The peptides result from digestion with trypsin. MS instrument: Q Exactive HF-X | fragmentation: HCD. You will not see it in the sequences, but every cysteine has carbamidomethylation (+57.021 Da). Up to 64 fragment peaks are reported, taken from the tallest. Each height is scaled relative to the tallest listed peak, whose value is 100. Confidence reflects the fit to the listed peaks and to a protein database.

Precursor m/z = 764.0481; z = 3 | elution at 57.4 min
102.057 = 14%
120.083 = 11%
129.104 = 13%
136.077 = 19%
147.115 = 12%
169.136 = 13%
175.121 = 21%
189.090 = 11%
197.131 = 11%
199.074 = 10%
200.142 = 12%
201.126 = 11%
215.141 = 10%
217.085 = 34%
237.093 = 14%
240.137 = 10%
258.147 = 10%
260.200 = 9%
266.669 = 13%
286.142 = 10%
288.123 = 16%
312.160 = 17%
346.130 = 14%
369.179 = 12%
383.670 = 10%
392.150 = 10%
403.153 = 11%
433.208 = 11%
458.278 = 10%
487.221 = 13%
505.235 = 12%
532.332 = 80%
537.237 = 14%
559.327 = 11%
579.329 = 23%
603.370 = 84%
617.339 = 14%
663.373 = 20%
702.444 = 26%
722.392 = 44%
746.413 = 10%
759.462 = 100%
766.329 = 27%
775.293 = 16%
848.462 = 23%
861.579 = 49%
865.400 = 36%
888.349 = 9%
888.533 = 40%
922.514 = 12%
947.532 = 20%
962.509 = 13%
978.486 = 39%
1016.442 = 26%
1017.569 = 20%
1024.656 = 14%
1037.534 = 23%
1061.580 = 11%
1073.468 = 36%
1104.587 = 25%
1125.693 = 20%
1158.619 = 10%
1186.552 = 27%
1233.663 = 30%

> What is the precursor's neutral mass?
2289.122 Da, from (m/z − 1.00728) × 3.

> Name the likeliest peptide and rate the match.
1. TDEEHYLQGLSEEGVAPLFR | 99%

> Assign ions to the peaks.
102.057 (Imm-E), 120.083 (Imm-F), 136.077 (Imm-Y), 175.121 (y1), 189.090 (a2), 199.074 (b2-H2O), 201.126 (LS internal), 217.085 (b2), 240.137 (GLS-H2O internal), 258.147 (GLS internal), 266.669 (y4++), 286.142 (EGV internal), 346.130 (b3), 403.153 (SEEG internal), 532.332 (y4), 537.237 (b9++), 603.370 (y5), 702.444 (y6), 759.462 (y7), 775.293 (b6), 1016.442 (b8), 1037.534 (y18++), 1073.468 (b9), 1104.587 (y10), 1186.552 (b10)

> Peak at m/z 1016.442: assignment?
m/z 1016.442 is identified as b8, representing the first 8 residues (TDEEHYLQ), charge 1+.

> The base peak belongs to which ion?
At m/z 759.462: y7, corresponding to the last 7 residues (GVAPLFR), charge 1+.

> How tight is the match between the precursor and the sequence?
We calculate m/z 764.0377, so the error is +13.6 ppm.